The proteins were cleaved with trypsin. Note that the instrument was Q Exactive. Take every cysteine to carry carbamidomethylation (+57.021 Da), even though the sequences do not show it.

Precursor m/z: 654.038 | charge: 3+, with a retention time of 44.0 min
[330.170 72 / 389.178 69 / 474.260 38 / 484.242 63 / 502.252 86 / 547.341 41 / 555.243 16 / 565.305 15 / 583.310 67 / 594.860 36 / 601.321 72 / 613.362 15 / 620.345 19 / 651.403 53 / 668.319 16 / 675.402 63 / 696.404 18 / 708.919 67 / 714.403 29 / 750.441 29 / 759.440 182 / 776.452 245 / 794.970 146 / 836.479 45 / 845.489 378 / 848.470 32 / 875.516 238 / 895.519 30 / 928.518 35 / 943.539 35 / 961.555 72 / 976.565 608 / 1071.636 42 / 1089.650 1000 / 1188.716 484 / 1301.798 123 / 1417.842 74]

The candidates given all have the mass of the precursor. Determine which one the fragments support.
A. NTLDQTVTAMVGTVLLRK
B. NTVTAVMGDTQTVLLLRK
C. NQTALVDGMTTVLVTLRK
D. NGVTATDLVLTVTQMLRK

Candidate D: NGVTATDLVLTVTQMLRK.

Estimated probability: 99%
Matched peaks:
330.170 TDL internal
547.341 y4
594.860 y10^2
651.403 y11^2
675.402 y5
708.919 y12^2
750.441 y13-H2O^2
759.440 y13^2
776.452 y6
794.970 y14^2
836.479 y15-H2O^2
845.489 y15^2
875.516 y7
976.565 y8
1071.636 y9-H2O
1089.650 y9
1188.716 y10
1301.798 y11